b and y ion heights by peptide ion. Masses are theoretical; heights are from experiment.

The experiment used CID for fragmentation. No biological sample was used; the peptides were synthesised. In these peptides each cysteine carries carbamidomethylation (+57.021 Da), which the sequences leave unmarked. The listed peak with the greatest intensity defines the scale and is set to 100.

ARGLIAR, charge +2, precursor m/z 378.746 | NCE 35
175.1190,46 <y1>
228.1455,15 <b2>
236.6657,2 <y4^2>
246.1561,11 <y2>
285.1670,3 <b3>
343.2270,11 <y6^2>
359.2401,18 <y3>
398.2510,9 <b4>
472.3242,11 <y4>
511.3351,40 <b5>
529.3456,100 <y5>
582.3722,59 <b6>

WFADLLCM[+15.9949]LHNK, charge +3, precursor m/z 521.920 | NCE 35
199.6110,1 <y3^2>
261.1557,9 <y2>
329.6707,2 <y5^2>
334.1550,13 <b2>
398.2146,2 <y3>
405.1921,2 <b3>
409.6860,29 <y6^2>
466.2281,57 <y7^2>
511.2987,8 <y4>
522.7701,4 <y8^2>
580.2836,19 <y9^2>
615.8021,100 <y10^2>
633.3031,1 <b5>
652.3018,3 <b10^2>
658.3341,3 <y5>
689.3363,70 <y11^2>
709.3232,4 <b11^2>
746.3872,1 <b6>
818.3647,4 <y6>

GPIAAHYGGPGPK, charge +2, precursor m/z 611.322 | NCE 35
244.1656,3 <y2>
268.1656,10 <b3>
301.1870,2 <y3>
338.1767,1 <y7^2>
339.2027,12 <b4>
398.2398,8 <y4>
406.7061,9 <y8^2>
410.2398,16 <b5>
442.2247,7 <y9^2>
455.2613,10 <y5>
461.2325,2 <b10^2>
477.7432,46 <y10^2>
512.2827,47 <y6>
534.2853,10 <y11^2>
538.2696,2 <b12^2>
547.2987,34 <b6>
582.8116,18 <y12^2>
675.3461,53 <y7>
710.3621,24 <b7>
767.3835,7 <b8>
812.4050,100 <y8>
824.4050,7 <b9>
883.4421,66 <y9>
921.4577,2 <b10>
954.4792,44 <y10>
978.4792,7 <b11>
1067.5632,8 <y11>

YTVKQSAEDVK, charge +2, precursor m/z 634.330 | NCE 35
246.1812,45 <y2>
265.1183,4 <b2>
310.6738,2 <b5^2>
354.1898,1 <b6^2>
361.2082,9 <y3>
364.1867,2 <b3>
452.7404,13 <y8^2>
454.2296,3 <b8^2>
490.2508,6 <y4>
492.2816,7 <b4>
502.2746,37 <y9^2>
511.7431,9 <b9^2>
552.7984,27 <y10^2>
561.2878,14 <y5>
620.3402,17 <b5>
648.3199,26 <y6>
707.3723,8 <b6>
776.3785,40 <y7>
778.4094,10 <b7>
904.4734,34 <y8>
907.4520,12 <b8>
1003.5419,17 <y9>
1022.4789,100 <b9>
1104.5895,5 <y10>
1121.5474,24 <b10>

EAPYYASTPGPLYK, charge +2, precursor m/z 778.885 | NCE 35
310.1761,2 <y2>
520.3130,2 <y4>
577.3344,6 <y5>
624.2664,8 <b5>
674.3872,51 <y6>
678.8453,100 <y12^2>
695.3035,10 <b6>
714.3639,2 <y13^2>
862.4669,33 <y8>
883.3832,13 <b8>
933.5040,31 <y9>
1096.5674,11 <y10>
1247.5942,1 <b12>
1259.6306,2 <y11>
1356.6835,1 <y12>
1410.6576,3 <b13>

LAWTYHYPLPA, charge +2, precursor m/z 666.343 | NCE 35
187.1077,3 <y2>
371.2078,2 <b3>
397.2445,2 <y4>
472.2554,2 <b4>
560.3079,4 <y5>
573.2925,4 <b9^2>
574.2822,18 <y9^2>
609.8007,4 <y10^2>
621.8190,18 <b10^2>
635.3188,4 <b5>
697.3668,2 <y6>
772.3777,2 <b6>
860.4301,5 <y7>
935.4410,5 <b7>
961.4778,9 <y8>
1032.4938,2 <b8>
1145.5779,100 <b9>
1147.5571,6 <y9>

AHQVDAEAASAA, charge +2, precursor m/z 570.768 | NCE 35
248.1241,14 <y3>
319.1612,10 <y4>
390.1983,10 <y5>
411.6907,10 <b8^2>
436.2303,5 <b4>
447.2092,43 <b9^2>
490.7253,90 <b10^2>
519.2409,10 <y6>
526.2438,100 <b11^2>
551.2573,10 <b5>
622.2944,10 <b6>
751.3369,19 <b7>
822.3741,29 <b8>
893.4112,57 <b9>
980.4432,33 <b10>

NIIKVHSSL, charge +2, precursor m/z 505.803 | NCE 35
219.1339,4 <y2>
228.1343,41 <b2>
306.1660,5 <y3>
341.2183,15 <b3>
353.2239,1 <b6^2>
392.2398,15 <y7^2>
396.7400,8 <b7^2>
440.2560,15 <b8^2>
443.2249,7 <y4>
448.7818,8 <y8^2>
469.3133,1 <b4>
542.2933,10 <y5>
568.3817,5 <b5>
670.3882,27 <y6>
705.4406,16 <b6>
783.4723,100 <y7>
792.4727,5 <b7>

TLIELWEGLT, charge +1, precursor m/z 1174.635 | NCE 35
457.2657,1 <b4>
570.3497,3 <b5>
605.2930,3 <y5>
718.3770,3 <y6>
756.4291,7 <b6>
847.4196,1 <y7>
885.4716,12 <b7>
942.4931,32 <b8>
1055.5771,100 <b9>
1073.5878,3 <y9>

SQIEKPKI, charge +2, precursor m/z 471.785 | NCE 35
216.0979,77 <b2>
243.1759,2 <y4^2>
260.1969,3 <y2>
329.1819,15 <b3>
357.2496,21 <y3>
364.2393,5 <y6^2>
406.2372,18 <b7^2>
428.2686,6 <y7^2>
458.2245,13 <b4>
485.3446,19 <y4>
586.3195,2 <b5>
614.3872,53 <y5>
683.3723,2 <b6>
727.4713,100 <y6>
811.4672,6 <b7>

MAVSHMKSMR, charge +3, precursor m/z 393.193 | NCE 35
175.1190,10 <y1>
203.0849,8 <b2>
302.1533,2 <b3>
326.6671,3 <y5^2>
329.1460,2 <b6^2>
438.7126,15 <y7^2>
488.2468,100 <y8^2>
502.2297,1 <b9^2>
521.2864,2 <y4>
523.7653,78 <y9^2>
526.2442,3 <b5>

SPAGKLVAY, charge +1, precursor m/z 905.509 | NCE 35
313.1506,2 <b4>
441.2456,16 <b5>
554.3297,23 <b6>
593.3657,2 <y5>
650.3872,12 <y6>
653.3981,82 <b7>
721.4243,5 <y7>
724.4352,100 <b8>

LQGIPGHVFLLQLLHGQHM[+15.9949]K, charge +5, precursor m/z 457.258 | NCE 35
242.1499,10 <b2>
294.1482,1 <y2>
299.1714,1 <b3>
327.1762,4 <y8^3>
352.1979,2 <b7^2>
369.8625,6 <y9^3>
377.1767,7 <y6^2>
401.7321,2 <b8^2>
407.5571,4 <y10^3>
412.2554,3 <b4>
431.2071,2 <y3>
433.7187,19 <y7^2>
475.2664,12 <b9^2>
490.2607,64 <y8^2>
494.2746,3 <y12^3>
509.3082,3 <b5>
527.2974,2 <y13^3>
531.8083,34 <b10^2>
554.2900,31 <y9^2>
556.3312,1 <b15^3>
572.9837,2 <y14^3>
575.3384,1 <b16^3>
588.3504,17 <b11^2>
591.9909,2 <y15^3>
610.8320,6 <y10^2>
616.2872,2 <y5>
624.3418,100 <y16^3>
652.3797,9 <b12^2>
667.3741,2 <y11^2>
708.9218,1 <b13^2>
740.9083,1 <y12^2>
949.5254,1 <b9>
1062.6095,1 <b10>

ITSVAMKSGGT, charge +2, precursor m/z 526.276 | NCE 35
215.1390,31 <b2>
302.1711,2 <b3>
321.1405,5 <y4>
326.1602,5 <y7^2>
401.2395,19 <b4>
409.7257,5 <b8^2>
419.2104,10 <y9^2>
449.2354,31 <y5>
466.7471,12 <b10^2>
469.7342,10 <y10^2>
472.2766,29 <b5>
580.2759,69 <y6>
603.3171,14 <b6>
651.3130,100 <y7>
731.4120,12 <b7>
750.3815,19 <y8>
818.4440,5 <b8>
837.4135,95 <y9>
875.4655,5 <b9>
932.4870,12 <b10>
938.4612,7 <y10>